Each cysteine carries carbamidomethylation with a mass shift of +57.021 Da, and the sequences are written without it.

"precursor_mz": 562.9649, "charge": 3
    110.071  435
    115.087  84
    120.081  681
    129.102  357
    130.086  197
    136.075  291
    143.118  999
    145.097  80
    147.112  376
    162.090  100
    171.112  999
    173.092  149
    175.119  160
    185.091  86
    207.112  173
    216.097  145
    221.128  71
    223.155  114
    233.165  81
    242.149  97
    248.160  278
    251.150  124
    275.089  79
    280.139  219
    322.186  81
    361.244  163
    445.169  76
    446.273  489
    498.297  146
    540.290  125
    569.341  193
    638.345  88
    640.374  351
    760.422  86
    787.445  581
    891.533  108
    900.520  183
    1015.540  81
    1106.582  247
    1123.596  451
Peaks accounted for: {"147.112": "y1 +K", "248.160": "y2 +T", "361.244": "y3 +I", "498.297": "y4 +H", "569.341": "y5 +A", "640.374": "y6 +A", "787.445": "y7 +F", "900.520": "y8 +L", "171.112": "b2 +VA", "242.149": "b3 +A", "129.102": "y1-18", "130.086": "y1-17", "143.118": "a2", "145.097": "AT-28 internal", "173.092": "AT internal", "216.097": "TN internal", "223.155": "HI-28 internal", "251.150": "HI internal", "280.139": "AAH internal", "322.186": "AHI internal", "445.169": "TNND internal", "110.071": "H immonium", "120.081": "F immonium"}
Plausible peptides:
- VAATTNNDLFAAHITK | secure, 99%
Mods: none
Precursor mass error: -0.5 ppm
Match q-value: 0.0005
Neutral mass: 1685.873 Da

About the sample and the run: Digestion: trypsin. The instrument in this experiment was Q Exactive. The software merged each recognised isotope cluster into one peak at charge 1.